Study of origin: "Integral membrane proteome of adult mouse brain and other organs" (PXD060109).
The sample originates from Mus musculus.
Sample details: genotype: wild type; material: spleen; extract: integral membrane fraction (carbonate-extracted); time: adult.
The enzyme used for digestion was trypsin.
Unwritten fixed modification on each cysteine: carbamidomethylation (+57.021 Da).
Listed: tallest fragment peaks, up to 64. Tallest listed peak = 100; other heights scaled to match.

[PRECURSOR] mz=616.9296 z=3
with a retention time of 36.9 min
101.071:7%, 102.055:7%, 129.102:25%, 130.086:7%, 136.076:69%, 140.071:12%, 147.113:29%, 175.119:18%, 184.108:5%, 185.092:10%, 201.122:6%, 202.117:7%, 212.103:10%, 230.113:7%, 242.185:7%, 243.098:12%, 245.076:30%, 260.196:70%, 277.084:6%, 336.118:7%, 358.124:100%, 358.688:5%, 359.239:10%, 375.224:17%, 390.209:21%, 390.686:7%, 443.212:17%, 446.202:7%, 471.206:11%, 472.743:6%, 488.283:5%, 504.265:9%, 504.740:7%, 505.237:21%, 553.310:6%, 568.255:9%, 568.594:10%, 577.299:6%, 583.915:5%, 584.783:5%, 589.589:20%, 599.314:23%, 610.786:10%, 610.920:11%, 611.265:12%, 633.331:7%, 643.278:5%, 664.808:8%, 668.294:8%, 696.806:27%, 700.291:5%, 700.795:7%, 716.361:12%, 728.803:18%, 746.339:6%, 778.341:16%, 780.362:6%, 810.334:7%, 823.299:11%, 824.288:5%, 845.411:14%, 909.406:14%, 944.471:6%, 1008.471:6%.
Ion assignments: y1+ +R at 175.119, y3+ +TN at 390.209, y4+ +D at 505.237, y5+ +K at 633.331, y6+ +M(ox) at 780.362, y6++ at 390.686, y7+ +E at 909.406, y8+ +V at 1008.471, y8++ at 504.740, y11++ +DM(ox)E at 700.291, y12++ +G at 728.803, y13++ +Y at 810.334, b2+ +QT at 230.113, y6-CH4SO+ at 716.361, y6-CH4SO++ at 358.688, y7-CH4SO+ at 845.411, y7-H2O++ at 446.202, y8-CH4SO+ at 944.471, y8-CH4SO++ at 472.743, y11-CH4SO++ at 668.294, y12-CH4SO++ at 696.806, b2-H2O+ at 212.103, b7-H2O+ at 823.299, a1+ at 101.071, a2+ at 202.117, prec-H2O+++ at 610.920, int YGD at 336.118, imm(E) at 102.055, imm(Y) at 136.076, y11++ M+1 at 700.795
Peptide call: QTYGDM(ox)EVEM(ox)KDTNR
Conf.: 99%
Monoisotopic mass: 1847.7666 Da
Error: +0.2 ppm
Matched intensity: 41%
Bond coverage: 10 of 14
Residues the ladder does not order: Q1-T2, D5-E7, T13-N14